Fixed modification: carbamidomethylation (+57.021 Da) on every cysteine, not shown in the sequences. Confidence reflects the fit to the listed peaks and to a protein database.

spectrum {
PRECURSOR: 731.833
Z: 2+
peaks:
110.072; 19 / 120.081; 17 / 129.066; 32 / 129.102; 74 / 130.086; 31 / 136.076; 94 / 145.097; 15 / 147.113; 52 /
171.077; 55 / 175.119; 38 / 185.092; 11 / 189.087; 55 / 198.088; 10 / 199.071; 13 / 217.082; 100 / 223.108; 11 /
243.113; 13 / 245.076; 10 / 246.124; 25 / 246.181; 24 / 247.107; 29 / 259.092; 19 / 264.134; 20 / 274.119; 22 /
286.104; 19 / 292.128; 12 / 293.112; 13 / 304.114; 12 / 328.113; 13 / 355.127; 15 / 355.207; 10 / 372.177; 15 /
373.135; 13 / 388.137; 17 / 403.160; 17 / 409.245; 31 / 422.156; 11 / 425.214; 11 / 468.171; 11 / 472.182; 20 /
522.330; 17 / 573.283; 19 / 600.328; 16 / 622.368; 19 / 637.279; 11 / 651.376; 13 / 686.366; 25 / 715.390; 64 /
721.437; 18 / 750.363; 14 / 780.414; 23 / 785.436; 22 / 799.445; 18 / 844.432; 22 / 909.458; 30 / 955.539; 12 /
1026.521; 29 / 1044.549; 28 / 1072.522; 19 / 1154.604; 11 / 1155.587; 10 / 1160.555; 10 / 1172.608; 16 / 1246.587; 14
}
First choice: TDSSYEEELYVK
Reliability: 0.99
Mods: none
Calculated monoisotopic mass: 1461.6511 Da
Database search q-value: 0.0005
Residues the ladder does not order: T1-D2
Assigned peaks:
129.102,y1-H2O
130.086,y1-NH3
136.076,immonium Y
147.113,y1
189.087,a2
199.071,b2-H2O
217.082,b2
246.181,y2
286.104,b3-H2O
304.114,b3
372.177,int. EEL
373.135,b4-H2O
388.137,int. EEE
409.245,y3
422.156,int. YEE
522.330,y4
651.376,y5
780.414,y6
909.458,y7
1072.522,y8
1246.587,y10

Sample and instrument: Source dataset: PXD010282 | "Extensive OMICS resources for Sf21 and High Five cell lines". Organisms in this study: Spodoptera frugiperda and Trichoplusia ni. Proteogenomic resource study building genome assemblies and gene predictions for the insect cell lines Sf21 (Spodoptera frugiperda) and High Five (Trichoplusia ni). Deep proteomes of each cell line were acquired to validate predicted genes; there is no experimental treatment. Sample conditions: strain: Sf21; material: cells; extract: tryptic peptides, high pH reversed-phase prefractionated; method: MaxQuant Andromeda peak list, HCD FTMS. The proteins underwent trypsin digestion. Charge deconvolution was applied to those fragments whose charge was readable.